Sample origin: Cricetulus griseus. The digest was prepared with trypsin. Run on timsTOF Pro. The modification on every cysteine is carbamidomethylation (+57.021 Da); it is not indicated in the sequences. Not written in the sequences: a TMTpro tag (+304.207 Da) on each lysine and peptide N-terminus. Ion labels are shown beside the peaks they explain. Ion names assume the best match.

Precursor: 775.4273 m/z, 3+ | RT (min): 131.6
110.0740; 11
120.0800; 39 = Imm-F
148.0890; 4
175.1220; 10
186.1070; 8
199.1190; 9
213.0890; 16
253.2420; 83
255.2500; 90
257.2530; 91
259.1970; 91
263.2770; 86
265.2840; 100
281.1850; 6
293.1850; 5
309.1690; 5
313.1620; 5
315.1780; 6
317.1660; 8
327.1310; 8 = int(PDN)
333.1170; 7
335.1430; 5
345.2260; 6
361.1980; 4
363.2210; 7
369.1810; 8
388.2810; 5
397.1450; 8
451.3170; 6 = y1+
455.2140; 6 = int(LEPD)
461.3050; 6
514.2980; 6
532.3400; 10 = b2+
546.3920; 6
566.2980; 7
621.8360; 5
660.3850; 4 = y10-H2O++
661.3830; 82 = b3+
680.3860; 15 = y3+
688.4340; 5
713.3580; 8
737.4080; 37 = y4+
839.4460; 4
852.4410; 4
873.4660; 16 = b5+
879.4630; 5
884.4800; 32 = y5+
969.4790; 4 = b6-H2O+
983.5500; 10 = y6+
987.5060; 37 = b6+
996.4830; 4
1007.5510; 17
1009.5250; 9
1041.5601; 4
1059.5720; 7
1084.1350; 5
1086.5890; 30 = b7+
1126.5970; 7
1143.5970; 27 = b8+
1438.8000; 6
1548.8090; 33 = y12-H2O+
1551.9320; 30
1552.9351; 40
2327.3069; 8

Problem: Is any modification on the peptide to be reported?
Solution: No modifications to list.

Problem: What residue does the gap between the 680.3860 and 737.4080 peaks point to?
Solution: The two peaks differ by 57.0220; this matches glycine (G), residue mass 57.0215.

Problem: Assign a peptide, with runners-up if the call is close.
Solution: NLEPDNVGVVVFGNDK (prob. 0.99)

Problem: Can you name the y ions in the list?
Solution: y1, y3, y4, y5 and y6.

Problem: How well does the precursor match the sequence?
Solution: Calculated m/z 775.4296 implies an error of -2.9 ppm.

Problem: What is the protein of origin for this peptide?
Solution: ATP synthase subunit alpha (Atp5f1a, A0A061ICE4), residues 108 to 123.